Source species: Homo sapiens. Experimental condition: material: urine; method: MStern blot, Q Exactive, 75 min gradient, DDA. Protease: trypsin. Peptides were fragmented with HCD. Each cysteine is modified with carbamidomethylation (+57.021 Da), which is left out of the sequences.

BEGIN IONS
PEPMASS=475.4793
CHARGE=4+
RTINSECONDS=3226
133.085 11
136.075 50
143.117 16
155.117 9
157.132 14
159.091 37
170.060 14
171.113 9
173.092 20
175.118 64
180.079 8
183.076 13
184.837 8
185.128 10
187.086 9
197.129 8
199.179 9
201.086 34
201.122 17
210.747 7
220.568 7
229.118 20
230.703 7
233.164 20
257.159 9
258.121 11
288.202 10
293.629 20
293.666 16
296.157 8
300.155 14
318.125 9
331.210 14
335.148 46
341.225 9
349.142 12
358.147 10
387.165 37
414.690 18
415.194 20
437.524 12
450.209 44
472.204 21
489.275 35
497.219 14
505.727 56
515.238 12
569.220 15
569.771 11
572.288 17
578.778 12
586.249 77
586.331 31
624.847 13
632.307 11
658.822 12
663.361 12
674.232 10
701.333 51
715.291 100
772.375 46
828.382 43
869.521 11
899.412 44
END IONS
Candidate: KWAWEAVEALENHCR 0.99
PTMs: only the fixed ones
Theoretical neutral mass: 1897.8894 Da
Error: -0.7 ppm
Matched intensity: 67%
Bonds covered: 9 of 14
From protein: Mannosyl-oligosaccharide 1,2-alpha-mannosidase IA (MAN1A1, P33908)
Location: 566-580
Order not shown by the fragments: K1-E5, V7-E8
Annotation: 715.291 y5, 586.249 y4, 175.118 y1, 505.727 y8-H2O++, 701.333 b5, 335.148 y2, 772.375 b6, 899.412 y7, 450.209 y7++, 828.382 y6, 387.165 internal AWE, 159.091 imm W, 201.086 internal EA, 472.204 y3, 293.629 y4++, 229.118 internal VE, 173.092 internal EA-CO, 414.690 y6++, 201.122 internal VE-CO, 143.117 internal AV-CO, 569.220 y4-NH3, 157.132 internal AL-CO, 300.155 internal EAV, 183.076 internal EA-H2O, 349.142 y5-H2O++, 258.121 internal WA, 358.147 y5++, 185.128 internal AL, 171.113 internal AV, 318.125 y2-NH3